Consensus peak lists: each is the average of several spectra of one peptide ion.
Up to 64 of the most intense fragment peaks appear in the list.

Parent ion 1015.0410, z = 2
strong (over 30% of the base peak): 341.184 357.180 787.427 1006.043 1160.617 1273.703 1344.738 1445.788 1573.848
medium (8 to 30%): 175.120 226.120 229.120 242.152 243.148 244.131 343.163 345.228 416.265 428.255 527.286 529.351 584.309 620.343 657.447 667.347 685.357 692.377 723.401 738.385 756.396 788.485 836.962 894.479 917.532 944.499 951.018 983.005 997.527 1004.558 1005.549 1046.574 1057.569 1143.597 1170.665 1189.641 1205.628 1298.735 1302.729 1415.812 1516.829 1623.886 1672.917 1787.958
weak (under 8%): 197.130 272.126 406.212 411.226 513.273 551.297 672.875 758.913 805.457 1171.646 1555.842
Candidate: GALDVGATAINEEMKLAAVR
Match probability: 99%
Modified residues: none | Molecular formula: C86H149N25O29S | Monoisotopic mass: 2028.0674 Da | Matched intensity: 72% | From protein: NADP-dependent malic enzyme (maeB, P76558) | Location: 330-349 | Taxon: Escherichia coli | Residues the ladder does not order: G1-A2, A18-V19
Matched peaks: 175.120: y1+; 345.228: y3+; 416.265: y4+; 529.351: y5+; 657.447: y6+; 788.485: y7+; 917.532: y8+; 1046.574: y9+; 1160.617: y10+; 1273.703: y11+; 1344.738: y12+; 672.875: y12++; 1445.788: y13+; 723.401: y13++; 1516.829: y14+; 758.913: y14++; 1573.848: y15+; 787.427: y15++; 1672.917: y16+; 836.962: y16++; 1787.958: y17+; 894.479: y17++; 951.018: y18++; 242.152: b3+; 357.180: b4+; 513.273: b6+; 584.309: b7+; 685.357: b8+; 756.396: b9+; 1143.597: y10-NH3+; 1555.842: y15-H2O+; 667.347: b8-H2O+; 738.385: b9-H2O+; 1006.043: prec-H2O++; 226.120: int. ATA-H2O; 229.120: int. LD; 244.131: int. ATA; 272.126: int. DVG; 343.163: int. DVGA

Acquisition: Species of origin: Escherichia coli. Tandem mass spectra were obtained by HCD.